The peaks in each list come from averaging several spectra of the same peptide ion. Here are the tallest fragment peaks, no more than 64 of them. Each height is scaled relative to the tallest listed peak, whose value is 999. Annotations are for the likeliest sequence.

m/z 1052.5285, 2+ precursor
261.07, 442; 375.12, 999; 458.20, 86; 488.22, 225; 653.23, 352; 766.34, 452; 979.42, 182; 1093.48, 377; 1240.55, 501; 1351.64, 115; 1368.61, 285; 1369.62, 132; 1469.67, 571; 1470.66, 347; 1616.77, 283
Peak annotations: y5 at 653.23 | y6 +L at 766.34 | y8 +NV at 979.42 | y9 +N at 1093.48 | y10 +F at 1240.55 | y11 +Q at 1368.61 | y12 +T at 1469.67 | y13 +F at 1616.77 | b2 +LF at 261.07 | b3 +N at 375.12 | b4 +L at 488.22 | y11-NH3 at 1351.64 | y11 isotope at 1369.62 | y12 isotope at 1470.66
Candidate: LFNLFTQFNNVLTDFDR (prob. 99%)
Molecular formula: C98H142N24O28
Share of listed intensity explained: 98%
Bonds covered: 10 of 16
Residues whose order the peaks leave open: L1-F2, N10-V11, T13-R17

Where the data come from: Sample origin: Zea mays. Tandem mass spectra were obtained by HCD. The fragment scans are low resolution (about ±0.5 m/z).